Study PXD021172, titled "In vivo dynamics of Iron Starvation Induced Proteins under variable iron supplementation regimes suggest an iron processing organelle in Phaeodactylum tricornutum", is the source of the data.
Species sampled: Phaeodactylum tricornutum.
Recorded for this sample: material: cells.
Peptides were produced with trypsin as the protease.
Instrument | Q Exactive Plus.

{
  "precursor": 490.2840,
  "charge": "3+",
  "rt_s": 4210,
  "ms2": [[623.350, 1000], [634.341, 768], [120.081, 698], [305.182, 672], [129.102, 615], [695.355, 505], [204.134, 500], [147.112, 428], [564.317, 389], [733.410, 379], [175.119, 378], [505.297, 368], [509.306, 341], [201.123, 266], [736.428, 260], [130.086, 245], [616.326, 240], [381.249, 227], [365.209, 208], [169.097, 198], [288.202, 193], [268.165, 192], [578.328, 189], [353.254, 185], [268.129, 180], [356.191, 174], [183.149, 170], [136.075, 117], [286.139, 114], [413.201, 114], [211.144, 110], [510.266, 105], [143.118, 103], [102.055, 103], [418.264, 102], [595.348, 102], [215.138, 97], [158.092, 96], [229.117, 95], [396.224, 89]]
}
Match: IPAVQNLVESLTGK 99%
Calculated mass: 1467.8297 Da | Precursor error: +0.3 ppm | Share of listed intensity explained: 70% | Bonds covered: 11 of 13 | Source protein: Chaperone protein dnaK (dnaK, A0T0H7)
Peak assignments:
y1 +K: 147.11
y2 +G: 204.13
y3 +T: 305.18
y4 +L: 418.26
y5 +S: 505.30
y6 +E: 634.34
y7 +V: 733.41
b2 +IP: 211.14
b4 +AV: 381.25
b5 +Q: 509.31
b6 +N: 623.35
b7 +L: 736.43
y1-H2O: 129.10
y1-NH3: 130.09
y4-NH3 2+: 201.12
y6-H2O: 616.33
a2: 183.15
a4: 353.25
int. PA: 169.10
int. LT: 215.14
int. VE: 229.12
int. PAV: 268.17
int. QNL: 356.19
int. PAVQ: 396.22
int. PAVQN: 510.27
imm(E): 102.06